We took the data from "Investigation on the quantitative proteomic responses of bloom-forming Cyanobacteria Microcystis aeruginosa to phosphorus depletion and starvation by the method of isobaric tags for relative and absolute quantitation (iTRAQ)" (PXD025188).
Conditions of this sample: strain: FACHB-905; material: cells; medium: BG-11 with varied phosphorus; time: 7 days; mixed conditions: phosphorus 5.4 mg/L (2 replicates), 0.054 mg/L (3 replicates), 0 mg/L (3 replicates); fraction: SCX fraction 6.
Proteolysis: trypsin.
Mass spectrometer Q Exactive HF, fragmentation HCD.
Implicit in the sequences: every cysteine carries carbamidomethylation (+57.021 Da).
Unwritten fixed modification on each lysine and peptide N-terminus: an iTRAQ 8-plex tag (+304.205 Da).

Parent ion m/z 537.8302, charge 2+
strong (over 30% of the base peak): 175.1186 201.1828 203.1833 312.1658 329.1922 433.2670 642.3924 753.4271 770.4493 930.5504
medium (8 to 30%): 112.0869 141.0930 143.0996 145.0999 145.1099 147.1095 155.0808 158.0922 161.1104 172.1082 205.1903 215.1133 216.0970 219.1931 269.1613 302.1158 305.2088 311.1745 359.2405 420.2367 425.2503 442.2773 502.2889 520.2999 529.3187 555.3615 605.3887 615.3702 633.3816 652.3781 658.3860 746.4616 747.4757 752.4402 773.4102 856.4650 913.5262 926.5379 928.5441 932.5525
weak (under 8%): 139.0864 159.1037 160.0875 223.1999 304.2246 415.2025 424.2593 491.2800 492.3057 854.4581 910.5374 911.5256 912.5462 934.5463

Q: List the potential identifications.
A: QSLLPGR - probable

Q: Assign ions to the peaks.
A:
| m/z | ion |
|---|---|
| 112.0869 | immonium R-NH3 |
| 155.0808 | internal PG |
| 158.0922 | y(1)-NH3 |
| 175.1186 | y(1) |
| 215.1133 | y(2)-NH3 |
| 312.1658 | y(3)-NH3 |
| 329.1922 | y(3) |
| 425.2503 | y(4)-NH3 |
| 433.2670 | b(1) |
| 442.2773 | y(4) |
| 492.3057 | a(2) |
| 502.2889 | b(2)-H2O |
| 520.2999 | b(2) |
| 529.3187 | p-NH3++ |
| 555.3615 | y(5) |
| 605.3887 | a(3) |
| 615.3702 | b(3)-H2O |
| 633.3816 | b(3) |
| 642.3924 | y(6) |
| 746.4616 | b(4) |

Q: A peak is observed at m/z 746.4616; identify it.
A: m/z 746.4616 is b(4): the first 4 residues (QSLL), charge 1+.

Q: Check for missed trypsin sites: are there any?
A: The peptide contains none.

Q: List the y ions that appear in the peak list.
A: y1, y3, y4, y5 and y6.

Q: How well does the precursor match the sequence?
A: The calculated m/z comes out at 537.8323, for an error of -3.9 ppm.